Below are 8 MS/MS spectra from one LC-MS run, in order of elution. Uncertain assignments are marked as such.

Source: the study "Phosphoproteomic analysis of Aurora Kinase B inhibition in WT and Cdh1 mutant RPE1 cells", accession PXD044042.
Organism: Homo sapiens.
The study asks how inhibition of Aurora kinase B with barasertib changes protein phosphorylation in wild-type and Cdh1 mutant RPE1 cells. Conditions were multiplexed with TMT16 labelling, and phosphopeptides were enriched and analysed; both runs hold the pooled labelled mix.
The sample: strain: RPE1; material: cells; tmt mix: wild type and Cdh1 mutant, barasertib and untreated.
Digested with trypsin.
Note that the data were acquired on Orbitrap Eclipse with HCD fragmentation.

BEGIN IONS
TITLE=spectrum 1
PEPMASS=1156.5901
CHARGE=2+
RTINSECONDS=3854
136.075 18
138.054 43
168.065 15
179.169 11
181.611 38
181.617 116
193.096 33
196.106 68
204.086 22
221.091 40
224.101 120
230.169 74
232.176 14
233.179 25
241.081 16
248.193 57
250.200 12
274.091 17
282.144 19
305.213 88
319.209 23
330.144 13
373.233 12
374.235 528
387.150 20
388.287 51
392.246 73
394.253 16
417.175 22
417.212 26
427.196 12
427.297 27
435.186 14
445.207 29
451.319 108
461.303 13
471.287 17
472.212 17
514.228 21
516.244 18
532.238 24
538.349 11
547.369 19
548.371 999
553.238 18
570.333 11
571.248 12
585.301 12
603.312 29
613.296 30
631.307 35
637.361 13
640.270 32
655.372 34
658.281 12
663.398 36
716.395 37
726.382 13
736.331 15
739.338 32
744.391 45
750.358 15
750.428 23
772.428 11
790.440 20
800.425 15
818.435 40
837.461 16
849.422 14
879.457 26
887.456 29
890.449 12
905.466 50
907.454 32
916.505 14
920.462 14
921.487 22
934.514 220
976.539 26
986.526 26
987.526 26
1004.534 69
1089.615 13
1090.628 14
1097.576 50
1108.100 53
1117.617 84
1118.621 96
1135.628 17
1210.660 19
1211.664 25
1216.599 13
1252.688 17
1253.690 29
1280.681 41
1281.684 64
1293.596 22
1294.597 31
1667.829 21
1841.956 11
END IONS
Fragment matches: 451.319: y1; 548.371: y2; 663.398: y3; 750.428: y4; 837.461: y5; 934.514: y6; 1097.576: y7; 1210.660: y8; 655.372: y9^2; 472.212: b1; 916.505: y6-H2O; 471.287: b2-H3PO4; 818.435: b5-H3PO4; 905.466: b6-H3PO4; 1004.534: b7-H3PO4; 1117.617: b8-H3PO4; 1280.681: b9-H3PO4; 282.144: int. PPS; 387.150: int. PSSD; 435.186: int. PSYS; 445.207: int. PPSY; 532.238: int. PPSYS; 631.307: int. PPSYSV; 136.075: Y immonium; 305.213: intact tag; 1118.621: b8-H3PO4 M+1; 1211.664: y8 M+1; 1281.684: b9-H3PO4 M+1
Top candidate: (tmtpro)-S(ph)PPSYSVLYPSSDPK(tmtpro)
How sure: 0.90
Also possible: -
Mass error: +1.0 ppm | Explained intensity: 48% | Residues the ladder does not order: P2-S6

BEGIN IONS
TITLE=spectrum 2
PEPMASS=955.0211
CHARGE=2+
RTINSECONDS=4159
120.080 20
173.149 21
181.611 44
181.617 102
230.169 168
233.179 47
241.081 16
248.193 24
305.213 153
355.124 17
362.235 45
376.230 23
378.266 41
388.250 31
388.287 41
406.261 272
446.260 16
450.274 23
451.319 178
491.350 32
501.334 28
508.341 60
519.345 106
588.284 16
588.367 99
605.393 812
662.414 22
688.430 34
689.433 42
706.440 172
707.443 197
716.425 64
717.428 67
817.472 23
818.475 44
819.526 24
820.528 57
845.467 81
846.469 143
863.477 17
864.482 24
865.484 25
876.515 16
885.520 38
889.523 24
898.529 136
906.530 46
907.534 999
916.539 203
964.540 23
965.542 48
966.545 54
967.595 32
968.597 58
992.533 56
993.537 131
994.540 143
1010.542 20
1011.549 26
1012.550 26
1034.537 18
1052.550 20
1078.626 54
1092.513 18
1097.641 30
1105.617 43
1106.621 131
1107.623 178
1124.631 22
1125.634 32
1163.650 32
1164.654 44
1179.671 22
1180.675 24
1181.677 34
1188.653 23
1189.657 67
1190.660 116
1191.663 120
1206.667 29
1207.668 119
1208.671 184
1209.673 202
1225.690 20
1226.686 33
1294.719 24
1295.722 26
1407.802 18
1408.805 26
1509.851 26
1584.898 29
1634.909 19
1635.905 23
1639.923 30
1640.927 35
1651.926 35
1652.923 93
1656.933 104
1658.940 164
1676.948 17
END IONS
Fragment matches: 451.319: y1; 508.341: y2; 605.393: y3; 706.440: y4; 819.526: y5; 406.261: b1; 519.345: b2; 688.430: y4-H2O; 501.334: b2-H2O; 588.367: b3-H3PO4; 716.425: b4-H3PO4; 845.467: b5-H3PO4; 992.533: b6-H3PO4; 1105.617: b7-H3PO4; 1206.667: b8-H3PO4; 378.266: a1; 491.350: a2; 120.080: F immonium; 305.213: intact tag
Top candidate: (tmtpro)-TIS(ph)QEFLTPGK(tmtpro)
How sure: 0.99
Also possible: -
Mass error: +1.1 ppm | Explained intensity: 29% | Residues the ladder does not order: S3-F6

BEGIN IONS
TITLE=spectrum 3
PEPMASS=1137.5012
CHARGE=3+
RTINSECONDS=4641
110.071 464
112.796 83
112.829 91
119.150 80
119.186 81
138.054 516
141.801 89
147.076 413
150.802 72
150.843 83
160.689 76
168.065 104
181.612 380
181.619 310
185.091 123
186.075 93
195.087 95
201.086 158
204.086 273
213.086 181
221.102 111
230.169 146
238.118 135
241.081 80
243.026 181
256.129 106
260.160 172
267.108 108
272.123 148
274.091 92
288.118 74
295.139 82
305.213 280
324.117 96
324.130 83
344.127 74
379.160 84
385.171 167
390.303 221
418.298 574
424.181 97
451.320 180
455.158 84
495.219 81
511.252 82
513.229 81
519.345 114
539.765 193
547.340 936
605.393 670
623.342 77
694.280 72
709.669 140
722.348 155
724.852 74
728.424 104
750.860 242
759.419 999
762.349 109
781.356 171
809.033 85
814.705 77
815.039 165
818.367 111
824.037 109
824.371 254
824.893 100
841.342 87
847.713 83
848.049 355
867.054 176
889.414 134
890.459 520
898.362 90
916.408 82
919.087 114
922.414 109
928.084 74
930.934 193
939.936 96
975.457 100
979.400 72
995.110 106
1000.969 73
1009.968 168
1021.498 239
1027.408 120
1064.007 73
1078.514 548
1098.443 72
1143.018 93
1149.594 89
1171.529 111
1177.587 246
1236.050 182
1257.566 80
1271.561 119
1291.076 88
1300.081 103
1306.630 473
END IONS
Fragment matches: 147.076: y1; 260.160: y2; 418.298: b1; 547.340: b2; 759.419: b4; 890.459: b5; 1021.498: b6; 1078.514: b7; 1177.587: b8; 1306.630: b9; 722.348: b10^2; 750.860: b11^2; 390.303: a1; 519.345: a2; 1149.594: a8; 272.123: int. AEA; 324.130: int. EHG; 344.127: int. PDM; 110.071: H immonium; 305.213: intact tag
Top candidate: (tmtpro)-IEPDMMGVEHGFETASHEGEAGPS(ph)AEALQ
How sure: 0.40
Also possible: (tmtpro)-IEPDMMGVEHGFETAS(ph)HEGEAGPSAEALQ (prob. 0.35); (tmtpro)-IEPDMMGVEHGFET(ph)ASHEGEAGPSAEALQ (prob. 0.15)

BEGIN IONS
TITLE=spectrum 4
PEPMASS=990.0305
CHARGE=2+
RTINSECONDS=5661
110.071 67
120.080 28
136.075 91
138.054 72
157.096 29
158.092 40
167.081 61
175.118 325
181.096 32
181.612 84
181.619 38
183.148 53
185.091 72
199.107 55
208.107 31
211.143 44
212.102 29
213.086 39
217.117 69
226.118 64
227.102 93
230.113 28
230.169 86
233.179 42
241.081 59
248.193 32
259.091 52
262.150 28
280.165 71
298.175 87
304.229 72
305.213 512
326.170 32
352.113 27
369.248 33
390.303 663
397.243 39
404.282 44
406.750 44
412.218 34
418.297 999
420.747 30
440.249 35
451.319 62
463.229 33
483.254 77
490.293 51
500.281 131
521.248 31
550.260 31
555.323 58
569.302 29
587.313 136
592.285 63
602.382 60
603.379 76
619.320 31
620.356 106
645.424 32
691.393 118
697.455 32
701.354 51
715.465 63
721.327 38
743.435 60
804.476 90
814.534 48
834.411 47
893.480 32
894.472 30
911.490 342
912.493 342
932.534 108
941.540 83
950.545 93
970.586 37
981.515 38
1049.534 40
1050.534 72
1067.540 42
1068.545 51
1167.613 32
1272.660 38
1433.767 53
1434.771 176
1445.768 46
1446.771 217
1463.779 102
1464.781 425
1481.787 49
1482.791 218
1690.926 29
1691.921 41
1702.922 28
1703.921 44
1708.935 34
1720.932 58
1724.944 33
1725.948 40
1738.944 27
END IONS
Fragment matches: 175.118: y1; 500.281: y4; 587.313: y5; 701.354: y6; 911.490: y8; 418.297: b1; 602.382: b3; 715.465: b4; 814.534: b5; 158.092: y1-NH3; 483.254: y4-NH3; 569.302: y5-H2O; 893.480: y8-H2O; 894.472: y8-NH3; 1067.540: y10-H3PO4; 1463.779: y14-H3PO4; 697.455: b4-H2O; 970.586: b7-H3PO4; 390.303: a1; 981.515: precursor-NH3^2; 280.165: int. PSI-H2O; 298.175: int. PSI; 326.170: int. PLD; 397.243: int. PSIV; 412.218: int. PLNS; 305.213: intact tag; 912.493: y8 M+1; 1068.545: y10-H3PO4 M+1
Top candidate: (tmtpro)-IPSIVSS(ph)PLNSPLDR
How sure: 0.60
Also possible: (tmtpro)-IPSIVS(ph)SPLNSPLDR (prob. 0.40)

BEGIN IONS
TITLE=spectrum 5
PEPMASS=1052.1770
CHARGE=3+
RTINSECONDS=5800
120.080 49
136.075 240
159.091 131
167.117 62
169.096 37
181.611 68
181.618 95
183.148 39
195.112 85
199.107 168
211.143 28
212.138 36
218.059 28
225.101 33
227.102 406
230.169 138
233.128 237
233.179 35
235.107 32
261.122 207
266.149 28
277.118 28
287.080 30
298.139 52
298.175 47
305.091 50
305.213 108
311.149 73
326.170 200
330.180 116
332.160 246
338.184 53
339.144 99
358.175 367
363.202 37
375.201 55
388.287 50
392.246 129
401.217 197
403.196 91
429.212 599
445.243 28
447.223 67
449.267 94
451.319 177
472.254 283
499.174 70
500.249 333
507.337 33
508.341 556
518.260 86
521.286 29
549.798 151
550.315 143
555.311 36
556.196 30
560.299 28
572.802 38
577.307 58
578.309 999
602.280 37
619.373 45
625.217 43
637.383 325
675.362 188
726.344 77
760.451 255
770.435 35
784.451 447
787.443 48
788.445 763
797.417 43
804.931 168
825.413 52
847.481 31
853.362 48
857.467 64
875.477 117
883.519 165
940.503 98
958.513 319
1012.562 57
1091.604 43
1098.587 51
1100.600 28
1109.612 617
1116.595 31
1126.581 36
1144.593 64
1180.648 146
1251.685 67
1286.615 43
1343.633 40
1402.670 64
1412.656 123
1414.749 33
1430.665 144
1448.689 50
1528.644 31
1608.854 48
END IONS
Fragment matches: 451.319: y1; 508.341: y2; 637.383: y3; 784.451: y4; 883.519: y5; 1012.562: y6; 1109.612: y7; 555.311: y7^2; 1180.648: y8; 1251.685: y9; 1414.749: y10; 1608.854: y12; 804.931: y12^2; 392.246: b1; 449.267: b2; 578.309: b3; 675.362: b4; 788.445: b5; 875.477: b6; 619.373: y3-H2O; 1091.604: y7-H2O; 560.299: b3-H2O; 770.435: b5-H2O; 857.467: b6-H2O; 958.513: b7-H3PO4; 1144.593: b8-H3PO4; 1448.689: b11-H3PO4; 1528.644: b11-H2O; 550.315: a3; 760.451: a5; 847.481: a6; 167.117: int. PP-CO; 169.096: int. AP; 183.148: int. PL-CO; 195.112: int. PP; 199.107: int. EP-CO; 211.143: int. PL; 218.059: int. C(cam)G; 227.102: int. EP; 233.128: int. PY-CO; 235.107: int. YA; 261.122: int. PY; 277.118: int. FE; 287.080: int. C(cam)GS-H2O; 298.139: int. APE; 298.175: int. PLS; 305.091: int. C(cam)GS; 326.170: int. PEV; 332.160: int. PYA; 358.175: int. PPY; 403.196: int. PYAA; 429.212: int. PPYA; 500.249: int. PPYAA; 602.280: int. PEVFE; 120.080: F immonium; 136.075: Y immonium; 159.091: W immonium; 305.213: intact tag
Top candidate: (tmtpro)-SGEPLST(ph)WC(cam)GSPPYAAPEVFEGK(tmtpro)
How sure: 0.90
Also possible: -
Mass error: +2.4 ppm | Explained intensity: 77% | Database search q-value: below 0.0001 | Residues the ladder does not order: T7-S11

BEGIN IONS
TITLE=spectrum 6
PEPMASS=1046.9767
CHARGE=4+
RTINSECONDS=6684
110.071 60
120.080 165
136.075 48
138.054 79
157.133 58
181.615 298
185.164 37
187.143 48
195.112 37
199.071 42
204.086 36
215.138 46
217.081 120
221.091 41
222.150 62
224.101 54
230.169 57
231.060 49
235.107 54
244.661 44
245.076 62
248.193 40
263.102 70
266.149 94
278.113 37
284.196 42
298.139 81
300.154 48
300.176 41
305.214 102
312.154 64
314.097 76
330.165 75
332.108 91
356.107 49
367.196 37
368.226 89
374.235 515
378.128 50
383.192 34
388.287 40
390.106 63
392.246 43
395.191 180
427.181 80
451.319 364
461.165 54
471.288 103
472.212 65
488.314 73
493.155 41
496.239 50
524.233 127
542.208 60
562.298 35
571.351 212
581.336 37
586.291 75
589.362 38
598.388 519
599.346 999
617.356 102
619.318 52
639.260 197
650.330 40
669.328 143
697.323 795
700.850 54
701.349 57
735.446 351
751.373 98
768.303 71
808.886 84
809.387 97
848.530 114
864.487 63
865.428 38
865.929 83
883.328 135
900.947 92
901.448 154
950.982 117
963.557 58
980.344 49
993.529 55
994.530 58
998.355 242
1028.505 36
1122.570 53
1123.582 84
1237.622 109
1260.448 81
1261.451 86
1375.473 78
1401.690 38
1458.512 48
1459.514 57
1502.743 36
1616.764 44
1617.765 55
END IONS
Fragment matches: 451.319: y1; 598.388: y2; 735.446: y3; 368.226: y3^2; 848.530: y4; 963.557: y5; 1123.582: y6; 562.298: y6^2; 1237.622: y7; 619.318: y7^2; 700.850: y8^2; 751.373: y9^2; 1616.764: y10; 808.886: y10^2; 865.428: y11^2; 900.947: y12^2; 472.212: b1; 697.323: b3; 471.288: b2-H3PO4; 599.346: b3-H3PO4; 864.487: b6-H3PO4; 993.529: b7-H3PO4; 1122.570: b8-H3PO4; 669.328: a3; 187.143: int. TL-CO; 195.112: int. PP; 199.071: int. DT-H2O; 215.138: int. TL; 217.081: int. DT; 231.060: int. DD; 235.107: int. DF-CO; 245.076: int. ED; 263.102: int. DF; 266.149: int. PPA; 278.113: int. YN; 284.196: int. LVA; 298.139: int. PAE; 300.154: int. AID; 312.154: int. DTL-H2O; 314.097: int. DDT-H2O; 330.165: int. DTL; 332.108: int. DDT; 378.128: int. DDF; 390.106: int. NC(cam)D; 395.191: int. PPAE; 427.181: int. PAEE; 493.155: int. DDFD; 524.233: int. PPAEE; 542.208: int. PAEED; 639.260: int. PPAEED; 110.071: H immonium; 120.080: F immonium; 136.075: Y immonium; 305.214: intact tag; 701.349: y8^2 M+1; 809.387: y10^2 M+1; 901.448: y12^2 M+1; 994.530: b7-H3PO4 M+1; 1617.765: y10 M+1
Top candidate: (tmtpro)-S(ph)PQPPAEEDEDDFDDTLVAIDTYNC(cam)DLHFK(tmtpro)
How sure: 0.99
Also possible: -
Mass error: +0.8 ppm | Explained intensity: 68% | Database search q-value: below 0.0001 | Residues the ladder does not order: P2-Q3, P4-V18

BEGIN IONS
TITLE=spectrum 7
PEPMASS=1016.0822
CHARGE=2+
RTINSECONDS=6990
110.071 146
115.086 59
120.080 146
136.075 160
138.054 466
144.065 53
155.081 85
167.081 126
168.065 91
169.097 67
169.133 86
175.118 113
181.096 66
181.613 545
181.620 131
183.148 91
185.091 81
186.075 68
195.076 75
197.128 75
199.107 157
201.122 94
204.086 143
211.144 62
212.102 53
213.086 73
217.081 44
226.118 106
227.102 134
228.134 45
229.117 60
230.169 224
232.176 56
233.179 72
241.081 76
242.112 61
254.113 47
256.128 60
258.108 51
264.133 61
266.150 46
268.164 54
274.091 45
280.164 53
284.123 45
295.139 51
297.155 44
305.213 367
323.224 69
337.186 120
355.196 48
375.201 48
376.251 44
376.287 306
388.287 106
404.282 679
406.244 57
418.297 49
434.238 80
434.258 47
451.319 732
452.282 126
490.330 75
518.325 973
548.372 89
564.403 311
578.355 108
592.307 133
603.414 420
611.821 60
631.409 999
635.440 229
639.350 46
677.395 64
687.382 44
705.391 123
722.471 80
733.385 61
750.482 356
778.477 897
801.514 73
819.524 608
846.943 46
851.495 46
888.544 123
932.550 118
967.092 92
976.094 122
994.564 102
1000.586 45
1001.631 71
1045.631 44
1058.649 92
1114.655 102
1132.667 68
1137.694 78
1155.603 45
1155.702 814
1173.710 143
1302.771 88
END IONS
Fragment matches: 451.319: y1; 564.403: y2; 635.440: y3; 722.471: y4; 819.524: y5; 404.282: b1; 518.325: b2; 631.409: b3; 778.477: b4; 932.550: b6; 1045.631: b7; 801.514: y5-H2O; 888.544: y6-H3PO4; 1001.631: y7-H3PO4; 1058.649: y8-H3PO4; 1155.702: y9-H3PO4; 578.355: y9-H3PO4^2; 1302.771: y10-H3PO4; 1114.655: b8-H3PO4; 376.287: a1; 490.330: a2; 603.414: a3; 750.482: a4; 967.092: precursor-H3PO4^2; 155.081: int. PG; 167.081: int. PS-H2O; 185.091: int. PS; 228.134: int. NL; 256.128: int. PSA; 268.164: int. PGL; 375.201: int. NLF; 120.080: F immonium; 305.213: intact tag
Top candidate: (tmtpro)-VNLFPGLS(ph)PSALK(tmtpro)
How sure: 0.99
Also possible: -
Mass error: +1.8 ppm | Explained intensity: 60% | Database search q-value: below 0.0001 | Residues the ladder does not order: P5-G6

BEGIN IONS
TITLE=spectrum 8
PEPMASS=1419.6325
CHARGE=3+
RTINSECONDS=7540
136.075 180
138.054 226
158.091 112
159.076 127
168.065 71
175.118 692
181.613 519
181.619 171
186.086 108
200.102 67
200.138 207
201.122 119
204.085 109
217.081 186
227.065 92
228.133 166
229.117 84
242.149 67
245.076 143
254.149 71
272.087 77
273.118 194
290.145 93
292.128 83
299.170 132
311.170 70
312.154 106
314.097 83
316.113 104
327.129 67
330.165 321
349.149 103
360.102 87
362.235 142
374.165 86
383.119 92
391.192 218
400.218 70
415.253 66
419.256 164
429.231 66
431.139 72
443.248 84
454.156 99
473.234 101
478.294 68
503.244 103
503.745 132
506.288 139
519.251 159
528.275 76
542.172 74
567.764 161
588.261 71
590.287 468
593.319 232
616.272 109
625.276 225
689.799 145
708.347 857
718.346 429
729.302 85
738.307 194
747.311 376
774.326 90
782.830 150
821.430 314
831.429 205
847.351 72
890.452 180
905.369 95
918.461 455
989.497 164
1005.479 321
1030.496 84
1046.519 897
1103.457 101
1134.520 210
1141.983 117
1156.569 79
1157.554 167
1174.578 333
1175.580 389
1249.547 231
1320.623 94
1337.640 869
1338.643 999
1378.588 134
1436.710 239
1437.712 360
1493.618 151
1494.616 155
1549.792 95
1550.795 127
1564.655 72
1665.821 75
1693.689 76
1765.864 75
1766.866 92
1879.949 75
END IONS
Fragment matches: 175.118: y1; 290.145: y2; 391.192: y3; 519.251: y4; 590.287: y5; 718.346: y6; 831.429: y7; 918.461: y8; 989.497: y9; 1046.519: y10; 1174.578: y11; 1337.640: y12; 1436.710: y13; 1549.792: y14; 1765.864: y16; 362.235: b1; 419.256: b2; 506.288: b3; 593.319: b4; 708.347: b5; 821.430: b6; 1103.457: b8; 158.091: y1-NH3; 273.118: y2-NH3; 374.165: y3-NH3; 1156.569: y11-H2O; 1157.554: y11-NH3; 1320.623: y12-NH3; 890.452: b7-H3PO4; 1005.479: b8-H3PO4; 1134.520: b9-H3PO4; 1249.547: b10-H3PO4; 1378.588: b11-H3PO4; 1493.618: b12-H3PO4; 1564.655: b13-H3PO4; 1693.689: b14-H3PO4; 478.294: a3; 159.076: int. SA; 186.086: int. AN; 200.102: int. QA; 200.138: int. NI-CO; 201.122: int. SL; 217.081: int. TD; 227.065: int. DE-H2O; 228.133: int. NI; 229.117: int. DL; 242.149: int. LQ; 245.076: int. DE; 292.128: int. YQ; 299.170: int. ANI; 312.154: int. ITD-H2O; 316.113: int. EDA; 330.165: int. ITD; 349.149: int. YQG; 360.102: int. DED; 400.218: int. ASLQ; 429.231: int. TDLV; 431.139: int. DEDA; 443.248: int. IITD; 136.075: Y immonium; 1175.580: y11 M+1; 1338.643: y12 M+1; 1437.712: y13 M+1; 1494.616: b12-H3PO4 M+1; 1550.795: y14 M+1; 1766.866: y16 M+1
Top candidate: (tmtpro)-GGSSDLS(ph)DEDEDAEDSSANIITDLVYQGASLQAQTDR
How sure: 0.99
Also possible: -
Mass error: +0.7 ppm | Explained intensity: 77% | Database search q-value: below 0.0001 | Residues the ladder does not order: S7-D8, E9-I21, T22-D23